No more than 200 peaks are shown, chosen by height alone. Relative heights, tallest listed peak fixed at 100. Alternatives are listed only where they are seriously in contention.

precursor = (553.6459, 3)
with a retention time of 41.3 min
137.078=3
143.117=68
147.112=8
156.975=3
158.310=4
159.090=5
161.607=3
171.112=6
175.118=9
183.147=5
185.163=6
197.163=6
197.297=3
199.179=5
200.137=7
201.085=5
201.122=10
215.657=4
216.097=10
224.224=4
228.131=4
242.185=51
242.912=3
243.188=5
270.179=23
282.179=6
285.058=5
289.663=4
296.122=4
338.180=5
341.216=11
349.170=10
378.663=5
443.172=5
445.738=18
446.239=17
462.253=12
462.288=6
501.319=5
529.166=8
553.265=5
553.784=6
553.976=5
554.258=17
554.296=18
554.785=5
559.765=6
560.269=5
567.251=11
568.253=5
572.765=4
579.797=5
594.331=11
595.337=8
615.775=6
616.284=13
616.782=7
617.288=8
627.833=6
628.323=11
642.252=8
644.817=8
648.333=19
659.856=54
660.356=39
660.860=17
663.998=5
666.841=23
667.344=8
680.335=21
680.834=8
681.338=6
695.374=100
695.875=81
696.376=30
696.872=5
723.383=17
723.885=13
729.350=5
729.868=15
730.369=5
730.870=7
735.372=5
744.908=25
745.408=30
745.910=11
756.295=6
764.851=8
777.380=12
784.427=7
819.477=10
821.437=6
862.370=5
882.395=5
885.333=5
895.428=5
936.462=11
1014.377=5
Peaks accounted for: 175.118 -> y1 +R | 594.331 -> y5 | 819.477 -> y7 +PK | 659.856 -> y12++ | 695.374 -> y13++ +A | 744.908 -> y14++ +V | 171.112 -> b1 +(cam)-I | 270.179 -> b2 +V | 341.216 -> b3 +A | 143.117 -> a1 | 242.185 -> a2 | 201.122 -> int IS | 282.179 -> int API | 243.188 -> a2 13C | 595.337 -> y5 13C | 660.356 -> y12++ 13C | 660.860 -> y12++ 13C2 | 695.875 -> y13++ 13C | 696.376 -> y13++ 13C2 | 696.872 -> y13++ 13C3 | 745.408 -> y14++ 13C | 745.910 -> y14++ 13C2
Top candidate: (cam)-IVAPISDSPKPPPQR
Est. probability: 35%
Neutral mass: 1657.916 Da

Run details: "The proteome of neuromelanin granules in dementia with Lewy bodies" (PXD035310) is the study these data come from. Origin (species): Homo sapiens. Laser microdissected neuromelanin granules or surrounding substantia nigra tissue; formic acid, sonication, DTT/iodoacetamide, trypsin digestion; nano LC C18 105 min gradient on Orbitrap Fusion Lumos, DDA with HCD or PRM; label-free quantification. enzyme=trypsin. Instrument = Orbitrap Fusion Lumos; fragmentation = HCD.